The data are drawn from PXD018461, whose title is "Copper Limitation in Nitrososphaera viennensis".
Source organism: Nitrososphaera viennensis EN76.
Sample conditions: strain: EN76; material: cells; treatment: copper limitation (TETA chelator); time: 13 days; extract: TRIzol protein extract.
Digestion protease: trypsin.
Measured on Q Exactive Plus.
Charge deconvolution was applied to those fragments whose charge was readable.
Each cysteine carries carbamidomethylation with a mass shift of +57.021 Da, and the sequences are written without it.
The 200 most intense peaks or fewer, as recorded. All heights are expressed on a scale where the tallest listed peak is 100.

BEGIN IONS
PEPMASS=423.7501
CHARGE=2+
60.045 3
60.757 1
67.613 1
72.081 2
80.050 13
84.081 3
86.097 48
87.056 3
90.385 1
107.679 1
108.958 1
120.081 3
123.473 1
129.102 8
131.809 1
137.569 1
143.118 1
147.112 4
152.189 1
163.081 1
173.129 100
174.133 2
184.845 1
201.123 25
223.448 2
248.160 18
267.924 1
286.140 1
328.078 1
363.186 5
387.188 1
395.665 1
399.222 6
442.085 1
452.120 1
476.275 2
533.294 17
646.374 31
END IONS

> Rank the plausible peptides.
SLLGLDTK
Reliability: very high, 99%

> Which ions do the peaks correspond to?
y1+ at 147.112, y2+ at 248.160, y3+ at 363.186, y4+ at 476.275, y5+ at 533.294, y6+ at 646.374, b2+ at 201.123, y1-H2O+ at 129.102, a1+ at 60.045, a2+ at 173.129, internal GLD at 286.140, internal GLDT at 387.188, internal LGLD at 399.222, immonium K-NH3 at 84.081, immonium L/I at 86.097, a2+ M+1 at 174.133

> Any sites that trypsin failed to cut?
There are none.

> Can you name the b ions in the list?
b2.